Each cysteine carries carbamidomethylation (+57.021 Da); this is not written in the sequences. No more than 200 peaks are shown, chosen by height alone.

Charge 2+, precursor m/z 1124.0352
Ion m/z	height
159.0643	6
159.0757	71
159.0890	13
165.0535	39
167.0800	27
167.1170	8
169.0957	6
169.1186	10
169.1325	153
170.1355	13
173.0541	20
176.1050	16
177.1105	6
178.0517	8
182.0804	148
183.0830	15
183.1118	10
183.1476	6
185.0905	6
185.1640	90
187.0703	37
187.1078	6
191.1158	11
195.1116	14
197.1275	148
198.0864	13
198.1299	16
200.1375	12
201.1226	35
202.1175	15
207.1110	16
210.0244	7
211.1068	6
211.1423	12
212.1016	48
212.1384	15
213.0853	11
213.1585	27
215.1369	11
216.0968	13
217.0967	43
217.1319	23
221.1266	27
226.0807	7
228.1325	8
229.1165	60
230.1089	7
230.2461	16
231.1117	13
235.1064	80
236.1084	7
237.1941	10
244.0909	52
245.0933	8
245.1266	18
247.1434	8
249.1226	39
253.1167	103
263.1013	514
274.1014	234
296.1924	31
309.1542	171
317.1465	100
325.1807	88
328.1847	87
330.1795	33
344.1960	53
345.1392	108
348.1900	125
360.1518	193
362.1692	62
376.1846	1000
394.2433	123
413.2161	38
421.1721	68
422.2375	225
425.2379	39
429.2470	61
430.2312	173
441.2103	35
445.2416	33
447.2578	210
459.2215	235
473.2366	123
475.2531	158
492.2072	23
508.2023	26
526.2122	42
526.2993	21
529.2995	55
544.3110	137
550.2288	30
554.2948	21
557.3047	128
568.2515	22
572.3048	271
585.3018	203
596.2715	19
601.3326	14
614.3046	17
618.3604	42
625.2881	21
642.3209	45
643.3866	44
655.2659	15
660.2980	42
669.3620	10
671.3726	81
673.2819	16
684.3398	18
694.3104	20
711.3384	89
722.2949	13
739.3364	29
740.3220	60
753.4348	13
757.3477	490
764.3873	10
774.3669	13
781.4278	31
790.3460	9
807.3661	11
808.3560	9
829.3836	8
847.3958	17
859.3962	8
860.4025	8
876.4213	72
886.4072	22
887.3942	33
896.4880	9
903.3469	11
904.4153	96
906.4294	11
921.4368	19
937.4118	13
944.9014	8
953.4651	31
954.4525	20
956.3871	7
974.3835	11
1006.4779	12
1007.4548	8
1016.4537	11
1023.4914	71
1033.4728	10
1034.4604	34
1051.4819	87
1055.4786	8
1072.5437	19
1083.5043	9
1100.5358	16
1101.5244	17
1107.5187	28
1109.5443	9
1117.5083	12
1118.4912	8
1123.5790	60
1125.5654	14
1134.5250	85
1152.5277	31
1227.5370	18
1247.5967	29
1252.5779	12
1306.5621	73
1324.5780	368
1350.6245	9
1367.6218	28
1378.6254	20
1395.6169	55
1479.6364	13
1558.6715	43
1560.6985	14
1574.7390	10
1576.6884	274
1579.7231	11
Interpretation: FDLVPVPPNLYGDFFTGDAY
Confidence: probable
Next best: none
PTMs: none | Elemental formula: C109H147N21O31 | Monoisotopic mass: 2246.0572 Da | Precursor mass error: -0.6 ppm | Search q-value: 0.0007
Labelled peaks: 182.0804 (y1); 183.0830 (y1 isotope); 235.1064 (a2); 236.1084 (a2 isotope); 244.0909 (internal GDA); 245.0933 (internal GDA isotope); 253.1167 (y2); 263.1013 (b2); 274.1014 (internal TGD); 309.1542 (internal PPN); 328.1847 (internal DLV); 345.1392 (internal TGDA); 348.1900 (a3); 376.1846 (b3); 421.1721 (internal FTGD); 422.2375 (internal PPNL); 425.2379 (internal DLVP); 447.2578 (a4); 475.2531 (b4); 508.2023 (y5-H2O); 526.2122 (y5); 544.3110 (a5); 554.2948 (b5-H2O); 572.3048 (b5); 585.3018 (internal PPNLY); 618.3604 (internal PVPPNL); 642.3209 (internal PPNLYG); 655.2659 (y6-H2O); 660.2980 (internal PNLYGD); 671.3726 (b6); 673.2819 (y6); 974.3835 (y9-H2O); 1479.6364 (y13); 1558.6715 (y14-H2O); 1576.6884 (y14)

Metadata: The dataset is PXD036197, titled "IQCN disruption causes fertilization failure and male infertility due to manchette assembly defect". The sample was sourced from Mus musculus. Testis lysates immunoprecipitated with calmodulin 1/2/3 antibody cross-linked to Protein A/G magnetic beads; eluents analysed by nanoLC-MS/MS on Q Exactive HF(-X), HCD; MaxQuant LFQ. Conditions of this sample: strain: C57BL/6J; material: testis; time: 8 weeks of age; extract: calmodulin immunoprecipitation eluate. Protein digestion was performed with trypsin. These spectra were measured on Q Exactive HF. Peaks come from MaxQuant's processed lists, in which most multiply charged fragments are given as 1+.